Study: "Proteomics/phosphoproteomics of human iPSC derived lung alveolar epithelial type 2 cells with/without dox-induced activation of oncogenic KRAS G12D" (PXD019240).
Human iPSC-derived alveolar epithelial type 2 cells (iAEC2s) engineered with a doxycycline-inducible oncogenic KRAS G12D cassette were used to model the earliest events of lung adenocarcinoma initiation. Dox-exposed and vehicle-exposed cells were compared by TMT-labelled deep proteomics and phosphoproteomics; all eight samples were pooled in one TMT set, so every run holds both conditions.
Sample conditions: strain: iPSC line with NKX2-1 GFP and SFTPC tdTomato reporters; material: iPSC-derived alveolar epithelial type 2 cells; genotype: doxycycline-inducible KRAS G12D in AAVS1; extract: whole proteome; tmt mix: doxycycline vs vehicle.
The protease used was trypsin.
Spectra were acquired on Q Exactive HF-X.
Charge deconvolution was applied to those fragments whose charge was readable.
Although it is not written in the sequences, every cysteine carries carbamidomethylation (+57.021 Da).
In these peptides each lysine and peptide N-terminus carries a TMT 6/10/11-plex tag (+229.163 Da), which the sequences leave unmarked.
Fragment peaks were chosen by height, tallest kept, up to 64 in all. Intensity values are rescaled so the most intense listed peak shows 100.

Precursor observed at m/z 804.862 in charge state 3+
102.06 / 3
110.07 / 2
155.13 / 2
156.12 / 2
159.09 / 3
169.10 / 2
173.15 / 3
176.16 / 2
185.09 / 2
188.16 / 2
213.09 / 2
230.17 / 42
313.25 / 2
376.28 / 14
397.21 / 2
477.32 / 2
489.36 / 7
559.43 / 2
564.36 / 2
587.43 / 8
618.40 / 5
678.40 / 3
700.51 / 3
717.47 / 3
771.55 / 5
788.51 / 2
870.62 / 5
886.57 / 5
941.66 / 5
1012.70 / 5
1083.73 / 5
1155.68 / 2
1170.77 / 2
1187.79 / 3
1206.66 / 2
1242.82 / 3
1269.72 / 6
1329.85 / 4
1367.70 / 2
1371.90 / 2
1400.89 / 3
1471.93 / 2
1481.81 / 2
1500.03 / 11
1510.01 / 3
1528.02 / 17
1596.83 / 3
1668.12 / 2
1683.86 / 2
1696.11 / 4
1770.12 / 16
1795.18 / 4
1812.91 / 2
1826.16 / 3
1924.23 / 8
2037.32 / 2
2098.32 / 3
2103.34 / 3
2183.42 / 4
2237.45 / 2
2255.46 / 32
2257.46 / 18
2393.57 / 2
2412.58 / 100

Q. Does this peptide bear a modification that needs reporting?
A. Nope.

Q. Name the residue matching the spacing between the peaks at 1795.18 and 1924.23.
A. Measured gap 129.05 versus residue mass 129.04: a match to glutamate (E).

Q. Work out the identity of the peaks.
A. y1 (376.28), y2 (489.36), y3 (618.40), y4 (717.47), y5 (788.51), y7 (1242.82), y8 (1329.85), y9 (1400.89), y10 (1471.93), y14 (1826.16), b1 (587.43), b2 (700.51), b3 (771.55), b4 (870.62), b5 (941.66), b6 (1012.70), b7 (1083.73), b8 (1170.77), b9 (1528.02), b11 (1696.11), b12 (1795.18), b13 (1924.23), b14 (2037.32), b9-H2O (1510.01), a1 (559.43), a9 (1500.03), a11 (1668.12), prec (2412.58), internal PAVE (397.21), immonium E (102.06), intact tag (230.17)

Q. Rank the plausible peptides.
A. KIAVAAASKPAVEIK
Estimated probability: 99%

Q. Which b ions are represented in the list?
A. b1, b2, b3, b4, b5, b6, b7, b8, b9, b11, b12, b13 and b14.

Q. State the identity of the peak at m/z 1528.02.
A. At m/z 1528.02 the ion is b9, which denotes the first 9 residues (KIAVAAASK), charge 1+.

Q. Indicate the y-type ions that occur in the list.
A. y1, y2, y3, y4, y5, y7, y8, y9, y10 and y14.

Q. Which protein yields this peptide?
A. Cellular retinoic acid-binding protein 2 (CRABP2, P29373), residues 31 to 45.